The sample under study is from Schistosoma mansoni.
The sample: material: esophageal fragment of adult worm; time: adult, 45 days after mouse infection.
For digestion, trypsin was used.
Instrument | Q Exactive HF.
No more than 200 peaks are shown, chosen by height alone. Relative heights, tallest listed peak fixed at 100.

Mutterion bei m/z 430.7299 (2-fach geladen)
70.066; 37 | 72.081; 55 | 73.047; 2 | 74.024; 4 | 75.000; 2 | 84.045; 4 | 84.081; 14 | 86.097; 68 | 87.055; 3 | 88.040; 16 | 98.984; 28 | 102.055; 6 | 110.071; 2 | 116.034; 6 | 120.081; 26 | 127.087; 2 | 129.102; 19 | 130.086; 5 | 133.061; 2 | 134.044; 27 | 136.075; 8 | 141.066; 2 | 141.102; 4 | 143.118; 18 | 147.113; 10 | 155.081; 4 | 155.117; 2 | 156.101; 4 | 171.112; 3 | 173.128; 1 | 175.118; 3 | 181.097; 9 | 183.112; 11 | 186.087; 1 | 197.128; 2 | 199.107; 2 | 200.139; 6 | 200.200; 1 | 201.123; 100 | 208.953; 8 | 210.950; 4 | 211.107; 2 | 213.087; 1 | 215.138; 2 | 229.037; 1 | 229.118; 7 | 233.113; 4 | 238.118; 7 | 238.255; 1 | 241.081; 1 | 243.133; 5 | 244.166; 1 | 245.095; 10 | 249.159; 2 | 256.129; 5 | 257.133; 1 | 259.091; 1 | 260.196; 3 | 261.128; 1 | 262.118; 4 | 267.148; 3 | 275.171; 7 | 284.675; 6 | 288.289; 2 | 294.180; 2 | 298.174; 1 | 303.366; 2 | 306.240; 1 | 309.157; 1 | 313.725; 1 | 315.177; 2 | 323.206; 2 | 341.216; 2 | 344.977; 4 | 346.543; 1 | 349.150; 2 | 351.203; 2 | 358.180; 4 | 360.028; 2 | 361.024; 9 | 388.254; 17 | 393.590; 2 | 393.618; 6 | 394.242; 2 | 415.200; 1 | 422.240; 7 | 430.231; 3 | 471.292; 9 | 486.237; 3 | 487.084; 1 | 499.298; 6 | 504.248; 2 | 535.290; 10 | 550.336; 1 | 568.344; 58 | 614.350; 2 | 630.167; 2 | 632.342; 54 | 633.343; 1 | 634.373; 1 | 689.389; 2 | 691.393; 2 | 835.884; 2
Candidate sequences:
1) DLPM(ox)LGAK (confidence 99%)
Modified residues: oxidation on M4; Chemical formula: C37H65N9O12S; Explained intensity: 57%; Cleavages seen: 5 of 7; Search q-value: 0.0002; Order not shown by the fragments: D1-L2, G6-A7
Peak identities:
  70.07 P immonium
  84.08 K-NH3 immonium
  86.10 L/I immonium
  88.04 a1
  129.10 y1-H2O
  130.09 y1-NH3
  143.12 LG-CO internal
  147.11 y1
  171.11 LG internal
  200.14 y2-H2O
  201.12 a2
  211.11 b2-H2O
  229.12 b2
  245.10 PM(ox) internal
  261.13 M(ox)L internal
  275.17 y3
  298.17 a3
  358.18 LPM(ox) internal
  388.25 y4
  415.20 PM(ox)LG internal
  471.29 y5-CH4SO
  486.24 PM(ox)LGA internal
  535.29 y5
  568.34 y6-CH4SO
  632.34 y6
  633.34 y6 iso1